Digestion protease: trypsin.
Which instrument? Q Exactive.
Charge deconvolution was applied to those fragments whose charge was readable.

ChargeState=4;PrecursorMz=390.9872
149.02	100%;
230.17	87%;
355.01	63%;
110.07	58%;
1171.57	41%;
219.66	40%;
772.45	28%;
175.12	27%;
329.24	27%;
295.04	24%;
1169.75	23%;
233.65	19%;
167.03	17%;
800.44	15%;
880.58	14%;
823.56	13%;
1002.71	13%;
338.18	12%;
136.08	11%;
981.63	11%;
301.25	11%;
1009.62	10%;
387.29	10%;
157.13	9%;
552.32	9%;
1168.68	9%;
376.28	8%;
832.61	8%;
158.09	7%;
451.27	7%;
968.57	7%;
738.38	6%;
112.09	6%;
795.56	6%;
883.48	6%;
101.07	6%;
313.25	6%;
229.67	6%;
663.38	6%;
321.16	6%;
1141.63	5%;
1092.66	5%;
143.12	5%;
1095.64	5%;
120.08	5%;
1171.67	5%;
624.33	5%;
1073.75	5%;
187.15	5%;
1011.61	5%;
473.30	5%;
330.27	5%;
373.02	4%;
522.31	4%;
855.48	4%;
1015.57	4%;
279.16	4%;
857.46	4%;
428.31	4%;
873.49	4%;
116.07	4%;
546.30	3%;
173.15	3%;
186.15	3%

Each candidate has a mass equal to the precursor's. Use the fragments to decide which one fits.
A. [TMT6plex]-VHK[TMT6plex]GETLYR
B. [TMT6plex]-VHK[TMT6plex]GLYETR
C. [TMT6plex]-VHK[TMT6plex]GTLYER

Chosen: A ([TMT6plex]-VHK[TMT6plex]GETLYR).

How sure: 99%
Peak assignments: 175.12 y(1) | 338.18 y(2) | 451.27 y(3) | 552.32 y(4) | 738.38 y(6) | 1095.64 y(7) | 329.24 b(1) | 233.65 b(2)²⁺ | 823.56 b(3) | 880.58 b(4) | 1009.62 b(5) | 158.09 y(1)-NH3 | 321.16 y(2)-NH3 | 1092.66 b(6)-H2O | 301.25 a(1) | 795.56 a(3) | 981.63 a(5) | 110.07 immonium H | 112.09 immonium R-NH3 | 136.08 immonium Y | 230.17 intact tag